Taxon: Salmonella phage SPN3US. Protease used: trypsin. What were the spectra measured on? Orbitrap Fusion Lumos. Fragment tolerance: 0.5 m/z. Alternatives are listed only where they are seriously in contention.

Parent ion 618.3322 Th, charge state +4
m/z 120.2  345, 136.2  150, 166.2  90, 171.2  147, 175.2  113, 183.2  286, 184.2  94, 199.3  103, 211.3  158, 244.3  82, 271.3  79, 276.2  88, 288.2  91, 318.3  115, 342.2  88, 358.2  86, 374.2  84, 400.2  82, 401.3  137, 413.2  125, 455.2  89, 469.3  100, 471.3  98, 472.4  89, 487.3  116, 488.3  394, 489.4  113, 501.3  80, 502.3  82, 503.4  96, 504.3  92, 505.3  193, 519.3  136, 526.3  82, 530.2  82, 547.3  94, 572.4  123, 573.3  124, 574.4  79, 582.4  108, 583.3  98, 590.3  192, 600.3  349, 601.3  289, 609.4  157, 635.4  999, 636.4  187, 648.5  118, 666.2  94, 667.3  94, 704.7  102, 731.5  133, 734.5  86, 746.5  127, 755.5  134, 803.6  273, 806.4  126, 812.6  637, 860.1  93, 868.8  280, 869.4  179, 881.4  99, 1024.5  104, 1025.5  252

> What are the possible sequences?
FQHLDLESSTHITNLVFSILR (prob. 0.99)

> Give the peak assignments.
* 120.2 = immonium F
* 175.2 = y1
* 271.3 = y2-NH3
* 276.2 = b2
* 288.2 = y2
* 318.3 = y5++
* 401.3 = y3
* 413.2 = b3
* 471.3 = y4-NH3
* 488.3 = y4
* 489.4 = y4 isotope
* 501.3 = y13+++
* 526.3 = b4
* 530.2 = y14+++
* 635.4 = y5
* 636.4 = y5 isotope
* 734.5 = y6
* 755.5 = b13++
* 803.6 = b14-H2O++
* 812.6 = b14++
* 868.8 = b15++

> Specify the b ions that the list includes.
b2, b3, b4, b13, b14 and b15.

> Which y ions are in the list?
y1, y2, y3, y4, y5, y6, y13 and y14.

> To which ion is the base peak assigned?
The m/z 635.4 peak is y5, meaning the last 5 residues (FSILR), charge 1+.